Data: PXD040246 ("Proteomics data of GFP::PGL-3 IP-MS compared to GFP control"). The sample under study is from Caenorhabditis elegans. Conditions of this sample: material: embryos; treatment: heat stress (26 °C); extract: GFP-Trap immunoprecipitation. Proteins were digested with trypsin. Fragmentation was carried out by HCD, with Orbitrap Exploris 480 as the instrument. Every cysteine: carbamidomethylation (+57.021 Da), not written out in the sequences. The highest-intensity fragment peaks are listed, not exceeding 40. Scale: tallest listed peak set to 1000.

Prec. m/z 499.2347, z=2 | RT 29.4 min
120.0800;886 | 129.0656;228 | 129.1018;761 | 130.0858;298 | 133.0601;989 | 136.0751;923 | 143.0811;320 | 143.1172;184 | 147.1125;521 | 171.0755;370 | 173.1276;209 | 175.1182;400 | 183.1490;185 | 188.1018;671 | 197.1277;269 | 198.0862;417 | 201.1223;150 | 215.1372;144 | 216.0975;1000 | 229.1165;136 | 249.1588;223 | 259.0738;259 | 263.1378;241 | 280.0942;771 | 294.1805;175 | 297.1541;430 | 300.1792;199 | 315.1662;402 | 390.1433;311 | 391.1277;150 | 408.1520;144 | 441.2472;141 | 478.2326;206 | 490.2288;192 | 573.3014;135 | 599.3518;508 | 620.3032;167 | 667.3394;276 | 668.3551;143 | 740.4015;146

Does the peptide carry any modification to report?
Modifications to report: none.

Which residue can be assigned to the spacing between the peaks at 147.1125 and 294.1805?
The residue mass of phenylalanine (F) is 147.0684, which matches the gap of 147.0680.

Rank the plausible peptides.
1. QSDPEFFK, very strong, 98%

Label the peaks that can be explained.
ion	m/z
immonium F	120.0800
y1-H2O	129.1018
y1-NH3	130.0858
y1	147.1125
a2	188.1018
b2-H2O	198.0862
b2	216.0975
y2	294.1805
y3	441.2472
prec-H2O^2+	490.2288
y5	667.3394

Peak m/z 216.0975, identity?
m/z 216.0975 is b2: the first 2 residues (QS), charge 1+.